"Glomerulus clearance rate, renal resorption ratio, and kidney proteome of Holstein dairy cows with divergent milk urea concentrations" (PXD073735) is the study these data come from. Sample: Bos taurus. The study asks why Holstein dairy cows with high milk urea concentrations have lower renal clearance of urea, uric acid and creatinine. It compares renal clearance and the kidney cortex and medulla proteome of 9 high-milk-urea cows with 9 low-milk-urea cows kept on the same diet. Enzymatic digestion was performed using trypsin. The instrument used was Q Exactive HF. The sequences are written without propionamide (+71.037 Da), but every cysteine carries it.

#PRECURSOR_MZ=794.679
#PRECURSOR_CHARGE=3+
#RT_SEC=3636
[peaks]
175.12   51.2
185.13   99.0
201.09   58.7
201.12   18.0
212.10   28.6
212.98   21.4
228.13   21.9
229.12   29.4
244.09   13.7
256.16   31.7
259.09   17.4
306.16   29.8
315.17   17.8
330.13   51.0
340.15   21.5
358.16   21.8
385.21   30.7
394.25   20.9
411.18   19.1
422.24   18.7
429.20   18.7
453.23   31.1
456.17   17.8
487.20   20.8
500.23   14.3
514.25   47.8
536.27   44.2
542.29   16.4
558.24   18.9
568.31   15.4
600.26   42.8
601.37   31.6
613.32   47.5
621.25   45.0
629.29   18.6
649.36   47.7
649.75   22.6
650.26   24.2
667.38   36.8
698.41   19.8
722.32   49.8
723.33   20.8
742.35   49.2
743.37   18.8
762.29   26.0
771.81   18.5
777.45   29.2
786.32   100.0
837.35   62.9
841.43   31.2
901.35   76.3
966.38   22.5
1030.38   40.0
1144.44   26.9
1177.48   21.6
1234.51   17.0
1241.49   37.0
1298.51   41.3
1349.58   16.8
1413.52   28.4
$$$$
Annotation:
y1	175.12
y2	306.16
y3	453.23
y4	600.26
y6	786.32
y7	901.35
y8	1030.38
y9	1144.44
y10	1241.49
y10 2+	621.25
y11	1298.51
y11 2+	649.75
y12	1413.52
b2	185.13
b3	256.16
b4	385.21
b5	514.25
b6	613.32
b7	742.35
b8	841.43
y4-CH4SO	536.27
y10-CH4SO	1177.48
y11-CH4SO	1234.51
y13-H2O 2+	762.29
internal AE	201.09
internal EV-CO	201.12
internal PN	212.10
internal VQ	228.13
internal EV	229.12
internal QD	244.09
internal EE	259.09
internal AEE	330.13
internal EEV-H2O	340.15
internal EEV	358.16
internal AEEV	429.20
internal PNED	456.17
internal EEVE	487.20
Proposed sequence: ALAEEVEVQDGPNEDGEM[Oxidation]FMR
Chance of being right: 0.98
Mods: oxidation on M18 | Molecular formula: C98H152N26O39S2 | Calculated monoisotopic mass: 2381.0151 Da | Intensity explained: 70% | Source protein: Cytochrome c1, heme protein, mitochondrial (CYC1, P00125) | Species: Bos taurus